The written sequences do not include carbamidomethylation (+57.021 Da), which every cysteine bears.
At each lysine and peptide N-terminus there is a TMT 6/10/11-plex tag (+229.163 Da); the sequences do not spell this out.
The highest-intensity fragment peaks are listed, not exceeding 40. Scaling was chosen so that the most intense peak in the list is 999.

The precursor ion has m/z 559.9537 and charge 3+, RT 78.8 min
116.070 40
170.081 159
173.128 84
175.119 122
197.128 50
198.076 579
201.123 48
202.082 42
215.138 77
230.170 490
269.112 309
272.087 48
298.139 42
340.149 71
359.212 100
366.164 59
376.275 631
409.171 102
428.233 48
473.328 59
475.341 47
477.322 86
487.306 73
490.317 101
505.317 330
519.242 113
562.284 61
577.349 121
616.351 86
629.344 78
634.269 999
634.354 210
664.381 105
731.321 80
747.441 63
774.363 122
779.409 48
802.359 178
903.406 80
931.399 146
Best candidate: ECDPAELEEK (prob. 0.99)
Calculated monoisotopic mass: 1676.8333 Da
Precursor error: +3.6 ppm
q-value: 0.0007
Protein's organism: Homo sapiens
Assigned peaks: 230.170 [whole tag], 298.139 [internal PAE], 359.212 [b1], 376.275 [y1], 487.306 [y2-H2O], 505.317 [y2], 519.242 [b2], 616.351 [y3-H2O], 634.269 [b3], 634.354 [y3], 731.321 [b4], 747.441 [y4], 774.363 [a5], 802.359 [b5], 903.406 [a6], 931.399 [b6]

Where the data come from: Taxonomy: Homo sapiens. Sample details: strain: KKU-055; material: biliary tract cancer cells; extract: whole proteome. Enzyme used for proteolysis: trypsin. The experiment used Q Exactive as its mass spectrometer.